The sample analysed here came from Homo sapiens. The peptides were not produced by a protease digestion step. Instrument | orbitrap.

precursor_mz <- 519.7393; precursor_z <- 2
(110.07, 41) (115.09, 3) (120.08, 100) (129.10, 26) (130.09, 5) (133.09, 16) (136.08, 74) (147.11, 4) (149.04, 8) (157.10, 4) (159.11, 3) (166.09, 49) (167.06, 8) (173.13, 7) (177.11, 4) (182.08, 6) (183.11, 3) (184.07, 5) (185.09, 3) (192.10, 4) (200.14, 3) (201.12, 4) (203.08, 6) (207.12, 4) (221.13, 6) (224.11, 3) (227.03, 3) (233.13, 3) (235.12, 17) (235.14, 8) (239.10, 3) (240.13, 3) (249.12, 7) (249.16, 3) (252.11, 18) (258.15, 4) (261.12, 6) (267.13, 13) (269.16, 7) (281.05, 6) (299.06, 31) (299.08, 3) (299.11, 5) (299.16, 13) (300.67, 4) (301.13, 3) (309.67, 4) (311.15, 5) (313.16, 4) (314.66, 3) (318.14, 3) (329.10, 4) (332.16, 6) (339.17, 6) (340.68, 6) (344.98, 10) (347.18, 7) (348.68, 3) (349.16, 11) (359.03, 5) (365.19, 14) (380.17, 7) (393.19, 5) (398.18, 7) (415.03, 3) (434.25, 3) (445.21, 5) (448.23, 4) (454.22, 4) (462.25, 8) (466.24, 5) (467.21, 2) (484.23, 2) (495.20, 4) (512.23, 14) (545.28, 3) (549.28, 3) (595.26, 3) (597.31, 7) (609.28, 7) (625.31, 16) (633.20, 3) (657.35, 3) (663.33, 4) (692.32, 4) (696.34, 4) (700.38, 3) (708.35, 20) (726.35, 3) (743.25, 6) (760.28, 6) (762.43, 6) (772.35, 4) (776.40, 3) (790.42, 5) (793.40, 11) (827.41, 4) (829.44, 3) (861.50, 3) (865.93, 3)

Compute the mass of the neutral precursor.
1037.464 Da, the result of (m/z minus 1.00728) times 2.

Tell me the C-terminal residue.
Phenylalanine, written F.

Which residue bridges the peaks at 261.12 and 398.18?
Between the peaks lies a gap of 137.06, matching histidine (H), for which the residue mass is 137.06.

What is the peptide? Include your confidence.
YPHNLM(+15.99)TF
Match probability: 99%
Also possible: -

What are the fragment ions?
- imm. F, 120.08
- imm. Y, 136.08
- y1, 166.09
- imm. H, 110.07
- b6-CH4SO, 708.35
- int HN, 252.11
- int PH, 235.12
- b5, 625.31
- b4, 512.23
- int HNL, 365.19
- y2, 267.13
- int PHN, 349.16
- int PHNL, 462.25
- a5, 597.31
- b3, 398.18
- int PHNLM(+15.99), 609.28
- y2-H2O, 249.12
- b3-H2O, 380.17
- b2, 261.12
- b6, 772.35
- int PH-CO, 207.12
- b5²⁺, 313.16
- b4-NH3, 495.20
- a2, 233.13
- int HN-CO, 224.11
- a4, 484.23